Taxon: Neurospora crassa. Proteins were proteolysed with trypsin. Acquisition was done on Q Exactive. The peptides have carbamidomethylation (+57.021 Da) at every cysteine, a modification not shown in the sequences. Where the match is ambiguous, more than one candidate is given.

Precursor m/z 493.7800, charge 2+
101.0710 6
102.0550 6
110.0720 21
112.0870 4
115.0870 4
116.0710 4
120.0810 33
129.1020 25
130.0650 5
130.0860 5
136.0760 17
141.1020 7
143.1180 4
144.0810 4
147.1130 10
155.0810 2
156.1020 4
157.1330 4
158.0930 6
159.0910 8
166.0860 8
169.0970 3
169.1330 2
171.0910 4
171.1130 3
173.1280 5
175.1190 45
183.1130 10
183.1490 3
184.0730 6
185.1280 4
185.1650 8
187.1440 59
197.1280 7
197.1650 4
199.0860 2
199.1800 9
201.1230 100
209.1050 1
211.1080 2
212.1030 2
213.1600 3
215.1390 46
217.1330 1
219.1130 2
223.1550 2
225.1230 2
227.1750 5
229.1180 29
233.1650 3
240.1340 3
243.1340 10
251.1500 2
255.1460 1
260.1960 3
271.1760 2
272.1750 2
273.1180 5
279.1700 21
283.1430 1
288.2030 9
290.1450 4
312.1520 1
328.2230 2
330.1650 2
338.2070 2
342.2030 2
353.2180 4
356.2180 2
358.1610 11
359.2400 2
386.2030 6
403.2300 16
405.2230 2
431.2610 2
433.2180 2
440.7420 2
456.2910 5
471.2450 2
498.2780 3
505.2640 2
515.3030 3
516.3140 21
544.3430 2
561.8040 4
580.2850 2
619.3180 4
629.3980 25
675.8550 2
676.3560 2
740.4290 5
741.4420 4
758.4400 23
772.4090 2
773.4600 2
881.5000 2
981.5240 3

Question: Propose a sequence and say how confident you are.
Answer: DLELILDR [99%]

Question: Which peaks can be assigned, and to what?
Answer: a2+ = 201.1230, y1+ = 175.1190, b2+ = 229.1180, y5+ = 629.3980, y6+ = 758.4400, y4+ = 516.3140, y3+ = 403.2300, b3+ = 358.1610, Imm-E = 102.0550, y3-NH3+ = 386.2030, y1-NH3+ = 158.0930, y2-NH3+ = 273.1180, y6-H2O+ = 740.4290, y2+ = 290.1450, Imm-R-NH3 = 112.0870, internal LEL = 356.2180, a3+ = 330.1650, internal ILD = 342.2030, b4+ = 471.2450, internal LEL-H2O = 338.2070, b2-H2O+ = 211.1080

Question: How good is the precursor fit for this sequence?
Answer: Referenced to the computed m/z of 493.7795, the error is +1.0 ppm.